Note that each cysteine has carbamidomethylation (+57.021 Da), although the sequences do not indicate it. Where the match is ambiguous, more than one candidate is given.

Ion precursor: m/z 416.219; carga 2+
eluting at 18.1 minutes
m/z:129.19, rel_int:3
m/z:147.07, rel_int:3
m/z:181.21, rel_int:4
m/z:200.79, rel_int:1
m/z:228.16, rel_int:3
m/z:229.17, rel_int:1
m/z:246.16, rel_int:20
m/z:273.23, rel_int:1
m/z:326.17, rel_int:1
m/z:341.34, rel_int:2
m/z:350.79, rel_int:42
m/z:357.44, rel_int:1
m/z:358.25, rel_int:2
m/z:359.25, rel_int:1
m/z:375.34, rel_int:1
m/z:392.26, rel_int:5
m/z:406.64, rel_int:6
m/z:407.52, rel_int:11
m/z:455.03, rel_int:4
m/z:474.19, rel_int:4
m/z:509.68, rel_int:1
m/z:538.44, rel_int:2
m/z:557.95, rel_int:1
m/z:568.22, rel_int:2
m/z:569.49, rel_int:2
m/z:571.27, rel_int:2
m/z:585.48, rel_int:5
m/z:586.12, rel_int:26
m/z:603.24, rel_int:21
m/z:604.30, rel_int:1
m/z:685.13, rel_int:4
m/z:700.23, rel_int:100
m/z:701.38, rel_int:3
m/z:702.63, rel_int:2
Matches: {"MPEVEVK": "near certain"}
Molecular formula: C36H62N8O12S
Share of listed intensity explained: 78%
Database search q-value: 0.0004
Source protein: 23S rRNA m(5)U-1939 methyltransferase (C8U37_10689, A0A2T5IMB5)
Organism: Trichococcus patagoniensis
Observed mass: 830.423 Da
Ions assigned: 147.07 = y1, 246.16 = y2, 474.19 = y4, 603.24 = y5, 700.23 = y6, 350.79 = y6++, 586.12 = b5, 685.13 = b6, 228.16 = y2-H2O, 604.30 = y5 isotope, 701.38 = y6 isotope

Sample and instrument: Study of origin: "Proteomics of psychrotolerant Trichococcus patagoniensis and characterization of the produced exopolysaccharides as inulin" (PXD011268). Species: Trichococcus patagoniensis. The protein sample was treated with trypsin for digestion. Instrument: LTQ Orbitrap, CID. MS2 resolution: low (0.5 m/z tolerance).